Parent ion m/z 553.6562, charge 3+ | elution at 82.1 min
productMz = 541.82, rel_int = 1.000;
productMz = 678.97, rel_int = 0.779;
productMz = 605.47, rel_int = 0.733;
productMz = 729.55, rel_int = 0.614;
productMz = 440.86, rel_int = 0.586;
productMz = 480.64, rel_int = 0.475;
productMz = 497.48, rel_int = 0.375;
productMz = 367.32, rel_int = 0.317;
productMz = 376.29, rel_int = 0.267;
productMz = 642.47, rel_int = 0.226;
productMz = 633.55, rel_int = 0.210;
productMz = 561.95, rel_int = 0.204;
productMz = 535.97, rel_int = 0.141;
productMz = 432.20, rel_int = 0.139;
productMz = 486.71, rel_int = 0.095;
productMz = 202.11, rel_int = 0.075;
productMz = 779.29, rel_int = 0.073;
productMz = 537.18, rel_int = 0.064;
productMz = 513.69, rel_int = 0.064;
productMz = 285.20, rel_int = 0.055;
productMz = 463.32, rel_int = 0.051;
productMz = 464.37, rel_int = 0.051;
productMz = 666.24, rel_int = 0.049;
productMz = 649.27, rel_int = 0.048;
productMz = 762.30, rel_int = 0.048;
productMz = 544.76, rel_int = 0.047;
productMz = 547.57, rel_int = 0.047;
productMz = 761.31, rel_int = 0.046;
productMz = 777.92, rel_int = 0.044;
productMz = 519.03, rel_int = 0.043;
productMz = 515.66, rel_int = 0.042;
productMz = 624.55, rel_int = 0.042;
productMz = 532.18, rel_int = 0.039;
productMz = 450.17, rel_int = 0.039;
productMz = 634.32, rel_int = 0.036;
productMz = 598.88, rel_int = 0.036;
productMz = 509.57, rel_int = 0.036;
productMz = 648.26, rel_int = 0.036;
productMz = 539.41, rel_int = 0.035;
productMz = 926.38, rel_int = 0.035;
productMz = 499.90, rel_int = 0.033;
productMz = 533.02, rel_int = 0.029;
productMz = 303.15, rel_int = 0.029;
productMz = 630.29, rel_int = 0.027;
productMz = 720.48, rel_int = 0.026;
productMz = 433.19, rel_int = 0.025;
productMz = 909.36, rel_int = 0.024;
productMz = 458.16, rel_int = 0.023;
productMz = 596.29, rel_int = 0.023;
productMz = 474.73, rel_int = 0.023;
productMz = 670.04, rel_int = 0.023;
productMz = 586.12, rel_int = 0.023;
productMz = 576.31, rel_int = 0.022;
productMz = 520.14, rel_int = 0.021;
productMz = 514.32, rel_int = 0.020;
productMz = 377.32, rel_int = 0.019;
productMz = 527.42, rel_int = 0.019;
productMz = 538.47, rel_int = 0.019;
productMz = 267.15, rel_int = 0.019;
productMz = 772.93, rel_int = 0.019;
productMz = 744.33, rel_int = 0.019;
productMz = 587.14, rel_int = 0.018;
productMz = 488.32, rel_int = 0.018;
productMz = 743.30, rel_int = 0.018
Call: NSTFSEIFK[TMT6plex]K[TMT6plex], confident
Molecular formula: C71[13C]8H125N15[15N]2O21; Theoretical neutral mass: 1657.9445 Da; Error: +1.4 ppm; Matched intensity: 64%; Species: Homo sapiens; Observed mass: 1657.947 Da; Stretches of unproven order: N1-S2
Fragment matches:
- 678.97: y_7(2+)
- 605.47: y_6(2+)
- 729.55: y_8(2+)
- 440.86: y_3(2+)
- 497.48: y_4(2+)
- 367.32: y_2(2+)
- 376.29: y_1
- 642.47: b_9(2+)
- 633.55: b_9-18(2+)
- 561.95: y_5(2+)
- 432.20: b_4-18
- 486.71: y_8(3+)
- 202.11: b_2
- 779.29: b_7
- 666.24: b_6
- 649.27: b_6-17
- 762.30: b_7-17
- 761.31: b_7-18
- 450.17: b_4
- 648.26: b_6-18
- 926.38: b_8
- 303.15: b_3
- 909.36: b_8-17
- 377.32: y_1 isotope

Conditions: The sample analysed here came from Homo sapiens. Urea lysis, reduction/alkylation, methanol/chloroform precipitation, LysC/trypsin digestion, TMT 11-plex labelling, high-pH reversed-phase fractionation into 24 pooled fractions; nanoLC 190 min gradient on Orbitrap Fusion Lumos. Conditions of this sample: run type: fraction series; strain: Jurkat; material: cells; health: T-cell acute lymphoblastic leukemia cell line; time: 4 hours; tmt channels: vehicle (DMSO) x3, ALV1 1 µM, ALV2 1 µM; fraction: 4. For digestion, trypsin was used. MS2 spectra: CID, acquired on Orbitrap Fusion Lumos. Fragment tolerance: 0.5 m/z.